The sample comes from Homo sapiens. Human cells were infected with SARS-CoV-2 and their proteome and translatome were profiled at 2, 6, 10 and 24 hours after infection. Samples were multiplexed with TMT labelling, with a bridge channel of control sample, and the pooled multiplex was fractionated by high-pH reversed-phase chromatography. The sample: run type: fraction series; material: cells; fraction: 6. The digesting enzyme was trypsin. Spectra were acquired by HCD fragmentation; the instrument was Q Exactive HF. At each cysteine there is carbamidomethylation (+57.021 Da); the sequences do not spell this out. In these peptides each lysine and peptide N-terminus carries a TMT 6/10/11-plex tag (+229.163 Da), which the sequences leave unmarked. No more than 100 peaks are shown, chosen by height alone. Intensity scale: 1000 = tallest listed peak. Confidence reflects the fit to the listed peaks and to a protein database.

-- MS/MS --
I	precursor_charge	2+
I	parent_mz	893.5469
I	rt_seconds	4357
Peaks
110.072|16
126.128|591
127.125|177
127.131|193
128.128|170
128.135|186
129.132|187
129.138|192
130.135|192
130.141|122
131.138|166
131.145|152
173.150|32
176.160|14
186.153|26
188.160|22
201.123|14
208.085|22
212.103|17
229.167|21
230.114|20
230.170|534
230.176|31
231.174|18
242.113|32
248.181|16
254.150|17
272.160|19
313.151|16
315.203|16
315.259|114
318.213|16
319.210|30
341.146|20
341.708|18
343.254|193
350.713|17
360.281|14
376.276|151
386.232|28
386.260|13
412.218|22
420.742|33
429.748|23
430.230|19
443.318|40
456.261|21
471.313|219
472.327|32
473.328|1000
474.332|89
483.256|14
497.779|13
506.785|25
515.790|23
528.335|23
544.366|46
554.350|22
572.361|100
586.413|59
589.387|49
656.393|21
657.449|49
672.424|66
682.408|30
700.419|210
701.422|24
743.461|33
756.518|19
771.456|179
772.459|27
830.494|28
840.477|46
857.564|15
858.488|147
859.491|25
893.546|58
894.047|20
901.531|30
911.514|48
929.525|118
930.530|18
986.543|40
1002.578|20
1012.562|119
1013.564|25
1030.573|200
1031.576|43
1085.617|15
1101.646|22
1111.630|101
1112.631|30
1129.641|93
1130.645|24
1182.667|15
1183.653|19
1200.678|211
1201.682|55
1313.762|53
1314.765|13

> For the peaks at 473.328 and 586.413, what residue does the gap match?
The gap comes to 113.085. The residue that fits is leucine or isoleucine (L/I), residue mass 113.084.

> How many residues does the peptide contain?
Residue count: 13.

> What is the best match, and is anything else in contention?
LQTQASATVAIPK
Certainty: 99%

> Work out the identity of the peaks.
reporter = 126.128, reporter = 127.125, reporter = 127.131, reporter = 128.128, reporter = 128.135, reporter = 129.132, reporter = 129.138, reporter = 130.135, reporter = 130.141, reporter = 131.138, reporter = 131.145, TV internal = 201.123, QT-18 internal = 212.103, QT internal = 230.114, whole tag = 230.170, whole tag iso1 = 231.174, ATV-18 internal = 254.150, ATV internal = 272.160, a1 = 315.259, b1 = 343.254, y1 = 376.276, a2 = 443.318, b2 = 471.313, y2 = 473.328, y2 iso1 = 474.332, a3 = 544.366, b3-18 = 554.350, b3 = 572.361, y3 = 586.413, y4 = 657.449, a4 = 672.424, b4-18 = 682.408, b4 = 700.419, b4 iso1 = 701.422, a5 = 743.461, y5 = 756.518, b5 = 771.456, b5 iso1 = 772.459, a6 = 830.494, b6-18 = 840.477, y6 = 857.564, b6 = 858.488, b6 iso1 = 859.491, precursor^2+ = 893.546, precursor^2+ iso1 = 894.047, a7 = 901.531, b7-18 = 911.514, b7 = 929.525, b7 iso1 = 930.530, a8 = 1002.578, b8-18 = 1012.562, b8-18 iso1 = 1013.564, b8 = 1030.573, b8 iso1 = 1031.576, a9 = 1101.646, b9-18 = 1111.630, b9-18 iso1 = 1112.631, b9 = 1129.641, b9 iso1 = 1130.645, b10-18 = 1182.667, b10-17 = 1183.653, b10 = 1200.678, b10 iso1 = 1201.682, b11 = 1313.762, b11 iso1 = 1314.765

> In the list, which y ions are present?
y1, y2, y3, y4, y5 and y6.

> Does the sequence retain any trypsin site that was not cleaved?
Missed cleavages: none.

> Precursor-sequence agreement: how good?
The calculated m/z comes out at 893.5456, for an error of +1.5 ppm.

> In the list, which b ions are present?
b1, b2, b3, b4, b5, b6, b7, b8, b9, b10 and b11.